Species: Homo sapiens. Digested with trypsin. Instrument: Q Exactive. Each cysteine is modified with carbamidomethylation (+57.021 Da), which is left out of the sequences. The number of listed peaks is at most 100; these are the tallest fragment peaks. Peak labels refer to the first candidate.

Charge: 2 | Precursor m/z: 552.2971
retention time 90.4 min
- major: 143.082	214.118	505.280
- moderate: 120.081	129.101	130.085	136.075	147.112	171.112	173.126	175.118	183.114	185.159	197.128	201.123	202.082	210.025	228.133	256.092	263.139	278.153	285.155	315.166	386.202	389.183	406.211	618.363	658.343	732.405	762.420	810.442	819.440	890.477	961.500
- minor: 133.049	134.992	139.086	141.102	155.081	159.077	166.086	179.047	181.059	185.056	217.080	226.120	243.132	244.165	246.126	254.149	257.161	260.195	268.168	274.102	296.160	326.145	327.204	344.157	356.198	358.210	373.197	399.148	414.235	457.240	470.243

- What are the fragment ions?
  129.101 y1-H2O, 130.085 y1-NH3, 143.082 b1, 147.112 y1, 159.077 int. AS, 202.082 int. SN, 214.118 b2, 228.133 int. NI, 257.161 a3, 278.153 y2, 285.155 b3, 315.166 int. SNI, 327.204 int. NIV, 344.157 int. AASN, 386.202 int. ASNI, 389.183 y3-NH3, 406.211 y3, 414.235 int. SNIV, 505.280 y4, 618.363 y5, 732.405 y6, 819.440 y7, 890.477 y8

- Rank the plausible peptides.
  1. [+43.0058]-VAASNIVQMK	probable, 90%

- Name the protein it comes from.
  Proteasome subunit beta type-2 (PSMB2, P49721), residues 20 to 29.

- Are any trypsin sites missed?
  It has none.